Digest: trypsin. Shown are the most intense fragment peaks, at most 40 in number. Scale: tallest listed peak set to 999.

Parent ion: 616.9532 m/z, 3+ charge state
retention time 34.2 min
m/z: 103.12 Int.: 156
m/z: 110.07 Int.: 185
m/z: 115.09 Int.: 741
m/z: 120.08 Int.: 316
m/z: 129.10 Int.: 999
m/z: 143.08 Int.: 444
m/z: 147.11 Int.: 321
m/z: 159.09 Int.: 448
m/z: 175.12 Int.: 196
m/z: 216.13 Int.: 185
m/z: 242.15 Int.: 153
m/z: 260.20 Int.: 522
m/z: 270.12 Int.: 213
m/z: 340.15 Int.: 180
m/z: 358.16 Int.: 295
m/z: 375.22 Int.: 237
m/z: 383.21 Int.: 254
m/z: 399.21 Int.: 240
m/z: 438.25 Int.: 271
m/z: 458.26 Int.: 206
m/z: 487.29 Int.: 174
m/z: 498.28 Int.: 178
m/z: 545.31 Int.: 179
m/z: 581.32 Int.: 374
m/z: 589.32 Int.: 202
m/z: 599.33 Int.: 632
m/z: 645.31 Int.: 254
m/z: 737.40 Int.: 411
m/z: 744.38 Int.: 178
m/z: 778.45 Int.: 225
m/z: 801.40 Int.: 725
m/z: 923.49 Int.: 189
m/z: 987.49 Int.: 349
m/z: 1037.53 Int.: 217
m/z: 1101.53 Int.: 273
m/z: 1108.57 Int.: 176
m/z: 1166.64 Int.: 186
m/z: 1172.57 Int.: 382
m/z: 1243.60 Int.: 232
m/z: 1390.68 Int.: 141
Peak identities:
a2+: 115.09
y7+: 801.40
immonium W: 159.09
y7-CH4SO+: 737.40
y10+: 1172.57
y5-CH4SO+: 581.32
y8+: 987.49
immonium F: 120.08
y9+: 1101.53
y5+: 645.31
y3+: 399.21
y11+: 1243.60
y9-CH4SO+: 1037.53
y1+: 175.12
y8-CH4SO+: 923.49
immonium H: 110.07
y4+: 498.28
y6+: 744.38
y10-CH4SO+: 1108.57
y12+: 1390.68
Matches:
  AANDSFAANWGVM[Oxidation]VSHR [very strong, 99%]
Chemical formula: C79H117N25O25S
Mass error: +0.2 ppm
Intensity explained: 51%
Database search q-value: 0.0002
Residues the ladder does not order: A1-S5, S15-H16